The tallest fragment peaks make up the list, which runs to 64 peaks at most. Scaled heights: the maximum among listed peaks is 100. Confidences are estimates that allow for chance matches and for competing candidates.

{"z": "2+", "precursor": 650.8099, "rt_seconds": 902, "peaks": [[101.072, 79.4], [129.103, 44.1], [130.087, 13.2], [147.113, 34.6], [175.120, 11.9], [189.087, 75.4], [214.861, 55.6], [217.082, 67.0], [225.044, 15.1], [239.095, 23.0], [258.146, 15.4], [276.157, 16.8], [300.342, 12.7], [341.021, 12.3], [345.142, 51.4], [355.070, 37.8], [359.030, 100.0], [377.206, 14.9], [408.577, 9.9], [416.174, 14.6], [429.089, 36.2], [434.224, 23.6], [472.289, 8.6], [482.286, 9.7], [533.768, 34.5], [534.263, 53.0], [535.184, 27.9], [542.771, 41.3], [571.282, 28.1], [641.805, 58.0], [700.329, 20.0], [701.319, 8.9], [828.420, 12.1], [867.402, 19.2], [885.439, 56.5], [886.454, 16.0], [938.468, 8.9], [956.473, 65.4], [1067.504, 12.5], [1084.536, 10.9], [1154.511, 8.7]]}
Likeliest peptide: SEQAGKEHGTEK
Probability correct: 0.99
Other contenders: none found
Theoretical neutral mass: 1299.6055 Da | Explained intensity: 70% | Bonds covered: 10 of 11 | From protein: Integrator complex subunit 13 (IntS13, Q8QZV7) | Order not fixed by the main ion series: S1-E2
Ions assigned: 101.072: imm(Q), 129.103: y1-H2O, 130.087: y1-NH3, 147.113: y1, 189.087: a2, 217.082: b2, 258.146: y2-H2O, 276.157: y2, 345.142: b3, 377.206: y3, 416.174: b4, 434.224: y4, 533.768: y10-H2O++, 534.263: y10-NH3++, 542.771: y10++, 571.282: y5, 641.805: prec-H2O++, 700.329: y6, 828.420: y7, 867.402: b8, 885.439: y8, 938.468: y9-H2O, 956.473: y9, 1067.504: y10-NH3, 1084.536: y10, 1154.511: b11

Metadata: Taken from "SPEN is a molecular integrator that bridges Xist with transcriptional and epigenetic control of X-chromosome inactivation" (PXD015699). In terms of species, the sample is from Mus musculus. Experimental condition: material: nuclear extract; extract: GFP-trap immunoprecipitate. Protease: trypsin. Recorded with HCD fragmentation (instrument: Q Exactive HF-X).